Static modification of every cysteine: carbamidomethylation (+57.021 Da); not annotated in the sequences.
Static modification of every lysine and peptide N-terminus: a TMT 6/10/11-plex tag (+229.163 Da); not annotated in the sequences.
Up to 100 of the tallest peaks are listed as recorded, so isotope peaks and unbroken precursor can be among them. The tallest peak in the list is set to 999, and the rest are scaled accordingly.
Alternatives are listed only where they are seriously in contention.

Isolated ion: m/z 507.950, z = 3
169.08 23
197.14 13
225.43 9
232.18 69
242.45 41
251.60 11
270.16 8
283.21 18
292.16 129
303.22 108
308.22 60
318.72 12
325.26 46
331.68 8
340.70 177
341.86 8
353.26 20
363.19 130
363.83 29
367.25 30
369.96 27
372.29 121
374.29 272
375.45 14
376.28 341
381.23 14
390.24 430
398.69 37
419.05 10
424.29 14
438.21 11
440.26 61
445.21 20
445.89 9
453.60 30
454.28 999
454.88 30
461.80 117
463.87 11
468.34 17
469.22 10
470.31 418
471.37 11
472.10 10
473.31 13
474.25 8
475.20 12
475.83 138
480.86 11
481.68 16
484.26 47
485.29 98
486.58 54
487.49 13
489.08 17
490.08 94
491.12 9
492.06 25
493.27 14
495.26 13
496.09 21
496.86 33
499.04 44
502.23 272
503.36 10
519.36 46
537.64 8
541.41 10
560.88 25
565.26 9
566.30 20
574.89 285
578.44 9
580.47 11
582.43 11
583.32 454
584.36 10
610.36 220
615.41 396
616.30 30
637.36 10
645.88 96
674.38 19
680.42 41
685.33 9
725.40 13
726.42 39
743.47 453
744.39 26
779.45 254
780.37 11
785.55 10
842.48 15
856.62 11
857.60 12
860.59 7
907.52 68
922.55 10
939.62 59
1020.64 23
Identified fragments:
| m/z | ion |
|---|---|
| 232.18 | y2 |
| 303.22 | y3 |
| 374.29 | y4 |
| 615.41 | y6 |
| 308.22 | y6++ |
| 743.47 | y7 |
| 372.29 | y7++ |
| 939.62 | y9 |
| 470.31 | y9++ |
| 367.25 | b1 |
| 583.32 | b3 |
| 292.16 | b3++ |
| 680.42 | b4 |
| 340.70 | b4++ |
| 779.45 | b5 |
| 390.24 | b5++ |
| 907.52 | b6 |
| 454.28 | b6++ |
| 1020.64 | b7 |
| 574.89 | b8++ |
| 610.36 | b9++ |
| 645.88 | b10++ |
| 484.26 | y5-H2O |
| 485.29 | y5-NH3 |
| 726.42 | y7-NH3 |
| 440.26 | a2 |
| 375.45 | y4 isotope |
| 584.36 | b3 isotope |
| 616.30 | y6 isotope |
| 744.39 | y7 isotope |
| 780.37 | b5 isotope |
First choice: HTDPVQLQAAGR [99%]
Elemental formula: C62[13C]4H109N20[15N]O20; Calculated mass: 1520.8262 Da; Bond coverage: 9 of 11; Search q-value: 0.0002; From protein: GRB2-related adapter protein 2 (GRAP2, O75791); Neutral mass: 1520.828 Da

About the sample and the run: Source organism: Homo sapiens. Digestion of the proteins employed trypsin. Measured on Orbitrap Fusion Lumos (CID). Fragment masses are of low resolution, good to about 0.5 m/z.